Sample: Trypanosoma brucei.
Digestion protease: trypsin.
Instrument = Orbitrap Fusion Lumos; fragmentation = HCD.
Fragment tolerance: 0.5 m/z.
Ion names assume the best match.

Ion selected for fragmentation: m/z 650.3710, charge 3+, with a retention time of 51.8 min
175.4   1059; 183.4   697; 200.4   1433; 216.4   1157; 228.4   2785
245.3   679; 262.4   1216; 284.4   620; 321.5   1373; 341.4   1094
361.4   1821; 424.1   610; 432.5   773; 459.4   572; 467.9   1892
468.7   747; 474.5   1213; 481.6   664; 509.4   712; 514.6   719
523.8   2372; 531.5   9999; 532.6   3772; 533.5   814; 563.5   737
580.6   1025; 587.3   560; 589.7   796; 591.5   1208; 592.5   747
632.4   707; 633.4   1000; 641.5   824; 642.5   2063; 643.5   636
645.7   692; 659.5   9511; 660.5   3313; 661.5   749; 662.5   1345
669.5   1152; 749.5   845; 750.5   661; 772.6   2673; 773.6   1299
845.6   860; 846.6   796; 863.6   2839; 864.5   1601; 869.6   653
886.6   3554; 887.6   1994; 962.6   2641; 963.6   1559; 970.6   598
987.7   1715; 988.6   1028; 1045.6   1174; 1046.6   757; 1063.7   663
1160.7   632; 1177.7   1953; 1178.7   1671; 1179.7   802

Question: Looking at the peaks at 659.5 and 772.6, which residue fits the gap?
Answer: Gap: 113.1 | Match: leucine or isoleucine (L/I) | Residue mass: 113.1

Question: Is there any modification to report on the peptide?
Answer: The answer is no.

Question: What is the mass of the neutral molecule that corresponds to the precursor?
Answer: 1948.091 Da. Working: subtract the proton mass 1.00728 from the m/z, then multiply by 3.

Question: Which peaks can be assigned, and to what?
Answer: 262.4 = y2, 341.4 = b3, 361.4 = y3, 432.5 = b8++, 474.5 = y4, 531.5 = y5, 563.5 = a5, 580.6 = b11-H2O++, 589.7 = b11++, 591.5 = b5, 641.5 = y6-H2O, 642.5 = y6-NH3, 643.5 = y6-NH3 iso1, 659.5 = y6, 660.5 = y6 iso1, 662.5 = b6, 749.5 = b7, 772.6 = y7, 773.6 = y7 iso1, 845.6 = b8-H2O, 863.6 = b8, 864.5 = b8 iso1, 869.6 = y8-NH3, 886.6 = y8, 887.6 = y8 iso1, 962.6 = b9, 963.6 = b9 iso1, 970.6 = y9-NH3, 987.7 = y9, 988.6 = y9 iso1, 1063.7 = b10, 1160.7 = b11-NH3, 1177.7 = b11, 1178.7 = b11 iso1

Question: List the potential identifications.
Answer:
* LNILHASNVTNIQGIVSR | 99%

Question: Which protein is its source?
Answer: Uncharacterized protein (Tb08.10K10.250, Q57YT8), residues 424 to 441.

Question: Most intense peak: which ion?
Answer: The ion y5 accounts for m/z 531.5: the last 5 residues (GIVSR), charge 1+.